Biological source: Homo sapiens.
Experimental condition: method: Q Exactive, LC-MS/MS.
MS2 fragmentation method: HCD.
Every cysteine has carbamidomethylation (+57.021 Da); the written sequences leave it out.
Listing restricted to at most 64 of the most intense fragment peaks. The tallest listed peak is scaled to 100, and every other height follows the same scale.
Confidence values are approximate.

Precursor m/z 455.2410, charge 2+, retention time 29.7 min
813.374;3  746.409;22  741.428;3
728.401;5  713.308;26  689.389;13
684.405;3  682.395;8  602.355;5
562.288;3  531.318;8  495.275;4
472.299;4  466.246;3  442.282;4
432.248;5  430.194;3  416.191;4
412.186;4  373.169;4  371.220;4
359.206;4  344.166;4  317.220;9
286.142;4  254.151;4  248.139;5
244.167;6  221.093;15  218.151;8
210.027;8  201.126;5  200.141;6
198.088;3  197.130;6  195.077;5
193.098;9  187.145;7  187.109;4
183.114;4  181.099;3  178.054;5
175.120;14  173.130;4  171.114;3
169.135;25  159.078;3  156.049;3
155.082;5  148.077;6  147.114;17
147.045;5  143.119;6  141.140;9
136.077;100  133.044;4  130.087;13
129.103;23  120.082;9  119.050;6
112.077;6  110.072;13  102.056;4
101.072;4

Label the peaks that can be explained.
| m/z | ion |
|---|---|
| 147.114 | y1 +K |
| 218.151 | y2 +A |
| 317.220 | y3 +V |
| 432.248 | y4 +N(deam) |
| 531.318 | y5 +V |
| 602.355 | y6 +A |
| 689.389 | y7 +S |
| 746.409 | y8 +G |
| 221.093 | b2 +YG |
| 129.103 | y1-H2O |
| 130.087 | y1-NH3 |
| 200.141 | y2-H2O |
| 201.126 | y2-NH3 |
| 728.401 | y8-H2O |
| 193.098 | a2 |
| 143.119 | AV-CO internal |
| 159.078 | SA internal |
| 171.114 | AV internal |
| 286.142 | AVN(deam) internal |
| 136.077 | immonium Y |

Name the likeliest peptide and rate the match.
YGSAVN(deam)VAK (confidence 0.99)

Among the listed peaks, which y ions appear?
y1, y2, y3, y4, y5, y6, y7 and y8.